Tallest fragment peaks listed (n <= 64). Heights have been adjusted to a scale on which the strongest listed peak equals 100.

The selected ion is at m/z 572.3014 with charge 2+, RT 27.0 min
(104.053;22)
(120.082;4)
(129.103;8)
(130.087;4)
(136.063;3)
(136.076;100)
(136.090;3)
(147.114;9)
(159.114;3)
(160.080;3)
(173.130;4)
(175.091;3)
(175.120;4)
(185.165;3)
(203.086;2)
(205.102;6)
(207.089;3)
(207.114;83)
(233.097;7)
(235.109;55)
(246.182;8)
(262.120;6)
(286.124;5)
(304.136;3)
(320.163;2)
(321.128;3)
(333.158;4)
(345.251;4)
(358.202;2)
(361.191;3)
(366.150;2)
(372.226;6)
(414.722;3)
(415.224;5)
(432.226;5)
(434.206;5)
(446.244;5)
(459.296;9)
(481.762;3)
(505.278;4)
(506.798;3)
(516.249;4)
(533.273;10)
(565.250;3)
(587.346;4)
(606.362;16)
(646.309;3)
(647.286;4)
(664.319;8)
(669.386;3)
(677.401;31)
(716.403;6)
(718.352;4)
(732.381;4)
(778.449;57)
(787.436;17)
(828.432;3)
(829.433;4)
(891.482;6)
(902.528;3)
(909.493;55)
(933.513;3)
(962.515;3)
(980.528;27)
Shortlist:
#1 YAMTAFNVVK - 0.99
Formula: C53H82N12O14S
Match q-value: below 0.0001
Observed mass: 1142.588 Da
Stretches of unproven order: none
Assigned peaks: 147.114 (y1 +K), 246.182 (y2 +V), 345.251 (y3 +V), 459.296 (y4 +N), 606.362 (y5 +F), 677.401 (y6 +A), 778.449 (y7 +T), 909.493 (y8 +M), 980.528 (y9 +A), 235.109 (b2 +YA), 366.150 (b3 +M), 129.103 (y1-18), 130.087 (y1-17), 891.482 (y8-18), 446.244 (y8-18^2), 962.515 (y9-18), 481.762 (y9-18^2), 207.114 (a2), 175.091 (int AM-28), 203.086 (int AM), 205.102 (int MT-28), 233.097 (int MT), 262.120 (int FN), 286.124 (int AMT-18), 304.136 (int AMT), 320.163 (int TAF), 333.158 (int AFN), 361.191 (int FNV), 432.226 (int AFNV), 434.206 (int TAFN), 104.053 (M immonium), 120.082 (F immonium), 136.076 (Y immonium)

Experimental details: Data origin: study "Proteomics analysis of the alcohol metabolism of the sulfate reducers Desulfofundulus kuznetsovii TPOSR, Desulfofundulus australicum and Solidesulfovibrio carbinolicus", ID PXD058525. Experimental condition: material: cells; genotype: wild type; treatment: electron donor: ethanol; dose: 20 mM; medium: sulfate basal medium with cobalt and vitamin B12; time: mid-exponential phase. Cleavage enzyme: trypsin. MS2 spectra: HCD, acquired on Orbitrap Exploris 480.